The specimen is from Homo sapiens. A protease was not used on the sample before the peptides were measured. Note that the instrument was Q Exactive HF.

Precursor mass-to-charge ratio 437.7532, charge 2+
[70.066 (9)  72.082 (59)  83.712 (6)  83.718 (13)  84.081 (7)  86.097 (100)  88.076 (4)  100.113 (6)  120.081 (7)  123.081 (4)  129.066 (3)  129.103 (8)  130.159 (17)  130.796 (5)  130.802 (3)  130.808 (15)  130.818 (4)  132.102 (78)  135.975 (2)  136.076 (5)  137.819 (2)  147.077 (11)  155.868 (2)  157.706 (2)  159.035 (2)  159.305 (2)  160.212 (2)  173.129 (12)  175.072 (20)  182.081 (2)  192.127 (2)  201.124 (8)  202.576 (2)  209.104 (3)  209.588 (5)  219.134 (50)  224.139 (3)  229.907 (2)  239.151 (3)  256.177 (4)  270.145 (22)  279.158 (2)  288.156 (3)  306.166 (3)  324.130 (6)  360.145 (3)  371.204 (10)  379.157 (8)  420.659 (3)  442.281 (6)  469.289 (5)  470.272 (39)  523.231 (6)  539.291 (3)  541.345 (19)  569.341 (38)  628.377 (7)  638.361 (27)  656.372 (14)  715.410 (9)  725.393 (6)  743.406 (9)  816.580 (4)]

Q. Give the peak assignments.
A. [(72.082, "imm(V)"), (86.097, "imm(L/I)"), (132.102, "y1"), (147.077, "int(SS-CO)"), (175.072, "int(SS)"), (201.124, "y2-H2O"), (219.134, "y2"), (239.151, "b2-NH3"), (256.177, "b2"), (288.156, "y3-H2O"), (306.166, "y3"), (371.204, "b3"), (442.281, "a4"), (470.272, "b4"), (541.345, "a5"), (569.341, "b5"), (628.377, "a6"), (638.361, "b6-H2O"), (656.372, "b6"), (715.410, "a7"), (725.393, "b7-H2O"), (743.406, "b7")]

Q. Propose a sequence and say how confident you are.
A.
1. VRDVVSSL - 0.99

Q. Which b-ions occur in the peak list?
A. b2, b3, b4, b5, b6 and b7.

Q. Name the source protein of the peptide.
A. Suppressor of SWI4 1 homolog (PPAN, Q9NQ55), residues 118 to 125.